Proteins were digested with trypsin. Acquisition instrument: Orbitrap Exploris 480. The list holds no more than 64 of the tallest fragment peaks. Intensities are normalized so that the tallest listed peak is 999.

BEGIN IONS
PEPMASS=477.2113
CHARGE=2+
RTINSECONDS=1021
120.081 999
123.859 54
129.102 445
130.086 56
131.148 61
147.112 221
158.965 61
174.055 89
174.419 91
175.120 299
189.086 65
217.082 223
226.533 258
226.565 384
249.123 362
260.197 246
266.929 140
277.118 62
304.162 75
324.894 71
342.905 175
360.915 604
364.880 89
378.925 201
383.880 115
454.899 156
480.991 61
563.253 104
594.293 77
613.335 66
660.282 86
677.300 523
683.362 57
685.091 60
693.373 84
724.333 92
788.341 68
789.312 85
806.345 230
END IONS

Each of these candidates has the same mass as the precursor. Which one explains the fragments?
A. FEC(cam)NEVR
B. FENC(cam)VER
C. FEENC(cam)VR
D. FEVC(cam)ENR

Option B. Number of matched b and y ions: 4 for A, 6 for B, 4 for C and 4 for D.

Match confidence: 98%
Labelled peaks: 120.08 (immonium F); 175.12 (y(1)); 249.12 (a(2)); 277.12 (b(2)); 304.16 (y(2)); 563.25 (y(4)); 660.28 (y(5)-NH3); 677.30 (y(5)); 788.34 (y(6)-H2O); 789.31 (y(6)-NH3); 806.35 (y(6))